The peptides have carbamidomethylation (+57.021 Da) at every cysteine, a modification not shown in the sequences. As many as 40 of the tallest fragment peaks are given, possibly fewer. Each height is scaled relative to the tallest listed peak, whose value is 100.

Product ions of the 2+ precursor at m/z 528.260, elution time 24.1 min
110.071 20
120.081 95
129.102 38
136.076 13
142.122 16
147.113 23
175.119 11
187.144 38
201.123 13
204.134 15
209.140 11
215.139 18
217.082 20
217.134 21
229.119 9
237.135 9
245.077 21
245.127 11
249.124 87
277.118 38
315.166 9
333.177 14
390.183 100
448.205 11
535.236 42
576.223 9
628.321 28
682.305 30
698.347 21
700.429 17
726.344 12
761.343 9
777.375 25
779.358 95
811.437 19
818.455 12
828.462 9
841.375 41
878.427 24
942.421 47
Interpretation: ITDLM(ox)DGFK (99%)
Monoisotopic mass: 1054.5005 Da | Matched intensity: 33% | Observed mass: 1054.505 Da | Residues the ladder does not order: L4-F8
Peak identities:
  147.11 y1
  726.34 y6
  841.38 y7
  942.42 y8
  215.14 b2
  129.10 y1-H2O
  777.38 y7-CH4SO
  878.43 y8-CH4SO
  187.14 a2
  120.08 imm(F)

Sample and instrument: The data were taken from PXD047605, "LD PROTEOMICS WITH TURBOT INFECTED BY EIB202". Organism: Scophthalmus maximus. Sample details: material: liver lipid droplets; time: 48 hours post-injection; treatment: PBS injection (control). Enzyme used for proteolysis: trypsin. These are HCD spectra acquired on Q Exactive HF.